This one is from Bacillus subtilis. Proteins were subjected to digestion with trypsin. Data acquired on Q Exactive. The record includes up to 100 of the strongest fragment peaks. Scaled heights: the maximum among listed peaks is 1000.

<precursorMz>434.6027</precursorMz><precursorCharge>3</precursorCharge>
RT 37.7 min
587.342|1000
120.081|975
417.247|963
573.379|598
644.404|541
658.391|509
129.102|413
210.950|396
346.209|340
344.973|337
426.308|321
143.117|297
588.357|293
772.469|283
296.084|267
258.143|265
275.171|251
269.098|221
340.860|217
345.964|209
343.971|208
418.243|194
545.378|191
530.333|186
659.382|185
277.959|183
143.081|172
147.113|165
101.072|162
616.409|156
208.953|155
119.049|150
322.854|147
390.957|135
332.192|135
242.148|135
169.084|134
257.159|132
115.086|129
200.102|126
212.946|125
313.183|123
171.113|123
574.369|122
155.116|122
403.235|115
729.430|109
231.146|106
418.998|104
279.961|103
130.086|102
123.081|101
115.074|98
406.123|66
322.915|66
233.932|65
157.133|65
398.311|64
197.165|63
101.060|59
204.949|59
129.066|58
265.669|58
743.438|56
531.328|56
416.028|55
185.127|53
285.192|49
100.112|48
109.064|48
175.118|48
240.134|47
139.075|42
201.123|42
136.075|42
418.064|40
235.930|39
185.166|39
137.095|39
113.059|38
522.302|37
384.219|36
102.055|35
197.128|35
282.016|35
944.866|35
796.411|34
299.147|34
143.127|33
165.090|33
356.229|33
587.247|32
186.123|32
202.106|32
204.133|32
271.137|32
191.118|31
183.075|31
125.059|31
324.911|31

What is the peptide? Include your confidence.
{"KIALFAAGLAAQK": 0.99}

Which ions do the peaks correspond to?
147.113 [y1] | 275.171 [y2] | 346.209 [y3] | 417.247 [y4] | 530.333 [y5] | 265.669 [y5 2+] | 658.391 [y7] | 729.430 [y8] | 426.308 [b4] | 573.379 [b5] | 644.404 [b6] | 772.469 [b8] | 129.102 [y1-H2O] | 130.086 [y1-NH3] | 258.143 [y2-NH3] | 257.159 [y5-NH3 2+] | 522.302 [y11-NH3 2+] | 398.311 [a4] | 115.086 [int. AA-CO] | 129.066 [int. AG] | 143.081 [int. AA] | 143.117 [int. GL-CO] | 157.133 [int. IA-CO] | 171.113 [int. GL] | 185.127 [int. IA] | 200.102 [int. AQ] | 403.235 [int. ALFA] | 101.072 [immonium Q] | 120.081 [immonium F]

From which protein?
Probable acyl-CoA dehydrogenase (fadE, O32176), residues 466 to 478.

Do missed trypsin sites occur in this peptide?
Yes; the enzyme missed 1, after K1.

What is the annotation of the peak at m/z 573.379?
The ion observed at m/z 573.379 is b5. It represents the first 5 residues (KIALF), charge 1+.